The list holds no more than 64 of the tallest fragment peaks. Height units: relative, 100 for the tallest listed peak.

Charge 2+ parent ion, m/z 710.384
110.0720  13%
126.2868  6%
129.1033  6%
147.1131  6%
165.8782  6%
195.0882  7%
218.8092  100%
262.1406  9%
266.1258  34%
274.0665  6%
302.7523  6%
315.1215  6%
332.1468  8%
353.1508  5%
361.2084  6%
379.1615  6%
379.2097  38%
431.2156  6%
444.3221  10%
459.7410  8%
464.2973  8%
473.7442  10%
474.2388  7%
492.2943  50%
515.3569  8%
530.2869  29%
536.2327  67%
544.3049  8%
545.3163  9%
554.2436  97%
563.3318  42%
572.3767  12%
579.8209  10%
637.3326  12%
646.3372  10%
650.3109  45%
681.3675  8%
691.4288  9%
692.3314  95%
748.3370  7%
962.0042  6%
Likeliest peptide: H(+57.02)HVLHHQLVDK (prob. 65%); or HH(+57.02)VLHHQLVDK (prob. 20%)
From protein: 2-oxoglutarate dehydrogenase, mitochondrial (Ogdh1, A8JNU6)
Residues: 680-690
Taxon: Drosophila melanogaster
Precursor neutral mass: 1418.753 Da
Matched peaks (best match):
147.1131 y1+
262.1406 y2+
361.2084 y3+
332.1468 b2+
431.2156 b3+
544.3049 b4+
681.3675 b5+
473.7442 b7++
530.2869 b8++
579.8209 b9++
637.3326 b10++
129.1033 y1-H2O+
110.0720 immonium H

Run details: The sample under study is from Drosophila melanogaster. Sample details: material: flight muscle. Cleavage enzyme: trypsin. Note that the data were acquired on Q Exactive HF with HCD fragmentation.